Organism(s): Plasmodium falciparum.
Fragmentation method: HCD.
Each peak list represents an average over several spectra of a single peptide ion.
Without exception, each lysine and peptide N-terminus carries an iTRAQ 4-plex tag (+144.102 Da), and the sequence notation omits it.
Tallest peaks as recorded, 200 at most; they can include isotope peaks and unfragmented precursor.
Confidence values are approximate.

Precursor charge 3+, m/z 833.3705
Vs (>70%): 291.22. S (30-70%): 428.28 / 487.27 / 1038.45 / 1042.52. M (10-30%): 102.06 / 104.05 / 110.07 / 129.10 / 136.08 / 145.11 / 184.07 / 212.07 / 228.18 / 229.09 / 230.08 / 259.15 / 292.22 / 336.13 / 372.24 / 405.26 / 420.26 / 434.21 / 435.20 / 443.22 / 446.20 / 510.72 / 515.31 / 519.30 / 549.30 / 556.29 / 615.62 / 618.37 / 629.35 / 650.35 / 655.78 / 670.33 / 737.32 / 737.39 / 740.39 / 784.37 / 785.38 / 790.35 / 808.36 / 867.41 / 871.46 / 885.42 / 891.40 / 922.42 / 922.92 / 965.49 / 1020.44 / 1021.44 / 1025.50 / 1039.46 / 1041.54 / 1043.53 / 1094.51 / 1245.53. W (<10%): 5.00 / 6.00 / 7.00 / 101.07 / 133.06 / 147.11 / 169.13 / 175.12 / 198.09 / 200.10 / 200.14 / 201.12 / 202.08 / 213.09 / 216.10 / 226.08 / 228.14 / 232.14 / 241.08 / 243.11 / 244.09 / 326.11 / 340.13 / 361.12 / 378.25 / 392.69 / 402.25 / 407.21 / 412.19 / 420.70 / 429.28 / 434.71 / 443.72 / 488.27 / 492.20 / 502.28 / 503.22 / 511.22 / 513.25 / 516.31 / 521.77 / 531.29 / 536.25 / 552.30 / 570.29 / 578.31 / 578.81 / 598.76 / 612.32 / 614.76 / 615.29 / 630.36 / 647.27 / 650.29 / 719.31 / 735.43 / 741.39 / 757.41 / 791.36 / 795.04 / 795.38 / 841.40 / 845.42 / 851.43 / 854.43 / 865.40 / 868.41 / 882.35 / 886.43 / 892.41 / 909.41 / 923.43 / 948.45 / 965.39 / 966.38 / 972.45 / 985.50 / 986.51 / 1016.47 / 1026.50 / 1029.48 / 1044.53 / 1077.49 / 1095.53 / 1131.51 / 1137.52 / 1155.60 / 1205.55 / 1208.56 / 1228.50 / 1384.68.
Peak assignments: 101.07 imm. Q, 104.05 imm. M, 110.07 imm. H, 145.11 whole tag, 184.07 NS-H2O internal, 198.09 NT-H2O internal, 202.08 NS internal, 216.10 NT internal, 229.09 NN internal, 230.08 ND internal, 243.11 NQ internal, 259.15 b1, 291.22 y1, 292.22 y1 isotope, 361.12 MND internal, 372.24 b2, 428.28 y2, 429.28 y2 isotope, 487.27 b3, 488.27 b3 isotope, 513.25 y8-NH3^2+, 515.31 y3, 516.31 y3 isotope, 521.77 y8^2+, 556.29 b4-H3PO4, 578.31 y9^2+, 578.81 y9^2+ isotope, 612.32 y4-NH3, 629.35 y4, 630.36 y4 isotope, 670.33 b5-H3PO4, 740.39 y5-NH3, 741.39 y5-NH3 isotope, 757.41 y5, 784.37 b6-H3PO4, 785.38 b6-H3PO4 isotope, 854.43 y6-NH3, 871.46 y6, 882.35 b6, 885.42 b7-H3PO4, 886.43 b7-H3PO4 isotope, 965.39 b7-H2O, 966.38 b7-NH3, 985.50 y7, 986.51 y7 isotope, 1016.47 b8-H3PO4, 1025.50 y8-NH3, 1026.50 y8-NH3 isotope, 1042.52 y8, 1043.53 y8 isotope, 1044.53 y8 2nd isotope, 1155.60 y9, 1245.53 b10-H3PO4, 1384.68 y11
Ranked matches:
* NIDS(ph)NNTMNDLGNNQNSHK | 99%
Elemental formula: C90[13C]6H157N32[15N]2O40PS | Monoisotopic mass: 2497.0897 Da | Share of listed intensity explained: 47% | Bond coverage: 14 of 18 | Order taken from the database: S4-N6, T7-M8, N9-D10